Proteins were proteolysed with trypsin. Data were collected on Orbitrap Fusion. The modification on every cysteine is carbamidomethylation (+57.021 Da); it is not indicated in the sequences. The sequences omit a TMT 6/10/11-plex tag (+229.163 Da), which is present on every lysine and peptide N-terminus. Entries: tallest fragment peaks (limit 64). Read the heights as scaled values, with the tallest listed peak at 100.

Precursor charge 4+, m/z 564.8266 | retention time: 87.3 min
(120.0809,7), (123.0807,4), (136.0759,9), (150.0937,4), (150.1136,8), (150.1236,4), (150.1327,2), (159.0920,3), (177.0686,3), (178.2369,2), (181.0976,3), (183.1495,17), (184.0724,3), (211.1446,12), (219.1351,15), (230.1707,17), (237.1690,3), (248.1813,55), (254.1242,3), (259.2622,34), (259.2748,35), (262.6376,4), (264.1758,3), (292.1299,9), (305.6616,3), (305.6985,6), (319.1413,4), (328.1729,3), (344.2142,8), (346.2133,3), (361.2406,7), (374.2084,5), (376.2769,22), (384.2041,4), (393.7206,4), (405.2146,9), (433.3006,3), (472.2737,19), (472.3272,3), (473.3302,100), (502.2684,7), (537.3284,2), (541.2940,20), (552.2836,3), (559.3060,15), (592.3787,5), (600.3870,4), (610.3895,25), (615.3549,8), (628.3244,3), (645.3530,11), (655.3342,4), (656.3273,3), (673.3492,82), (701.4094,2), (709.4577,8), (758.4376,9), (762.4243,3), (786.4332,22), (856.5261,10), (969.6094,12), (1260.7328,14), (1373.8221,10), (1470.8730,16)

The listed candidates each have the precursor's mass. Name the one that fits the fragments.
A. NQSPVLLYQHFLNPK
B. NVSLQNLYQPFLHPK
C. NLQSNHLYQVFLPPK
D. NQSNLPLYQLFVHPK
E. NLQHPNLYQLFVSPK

D. Counting the matched b and y ions gives 6 for A, 6 for B, 6 for C, 16 for D and 4 for E.

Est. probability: 0.99
Fragment annotation: 376.2769 (y1), 473.3302 (y2), 237.1690 (y2++), 610.3895 (y3), 305.6985 (y3++), 709.4577 (y4), 856.5261 (y5), 969.6094 (y6), 1260.7328 (y8), 1373.8221 (y9), 1470.8730 (y10), 344.2142 (b1), 472.2737 (b2), 559.3060 (b3), 673.3492 (b4), 786.4332 (b5), 592.3787 (y3-H2O), 541.2940 (b3-H2O), 655.3342 (b4-H2O), 656.3273 (b4-NH3), 645.3530 (a4), 758.4376 (a5), 183.1495 (LP-CO internal), 211.1446 (LP internal), 292.1299 (YQ internal), 374.2084 (PLY internal), 384.2041 (FVH internal), 405.2146 (LYQ internal), 502.2684 (PLYQ internal), 552.2836 (YQLF internal), 615.3549 (PLYQL internal), 762.4243 (PLYQLF internal), 120.0809 (imm F), 136.0759 (imm Y), 230.1707 (tag ion)